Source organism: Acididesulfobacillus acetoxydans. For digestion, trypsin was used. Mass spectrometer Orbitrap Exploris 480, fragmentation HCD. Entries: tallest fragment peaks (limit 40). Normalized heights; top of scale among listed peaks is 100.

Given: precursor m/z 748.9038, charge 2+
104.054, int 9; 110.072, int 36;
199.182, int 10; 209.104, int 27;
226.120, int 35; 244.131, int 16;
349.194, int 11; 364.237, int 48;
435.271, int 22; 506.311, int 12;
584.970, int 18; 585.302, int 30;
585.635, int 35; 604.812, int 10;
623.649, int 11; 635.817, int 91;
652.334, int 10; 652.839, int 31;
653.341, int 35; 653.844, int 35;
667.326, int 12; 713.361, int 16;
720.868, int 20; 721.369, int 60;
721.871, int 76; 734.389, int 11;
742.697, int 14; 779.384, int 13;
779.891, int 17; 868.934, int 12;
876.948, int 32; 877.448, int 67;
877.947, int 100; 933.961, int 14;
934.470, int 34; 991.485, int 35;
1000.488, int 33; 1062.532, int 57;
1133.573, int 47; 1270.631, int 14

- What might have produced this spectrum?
  IIHAAGAETGQVMAK
Probability correct: 0.99

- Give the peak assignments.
  immonium M 104.054
immonium H 110.072
a2 199.182
y3 349.194
b3 364.237
b4 435.271
b5 506.311
y13(2+) 635.817
y7 734.389
y9 934.470
y10 991.485
y11 1062.532
y12 1133.573
y13 1270.631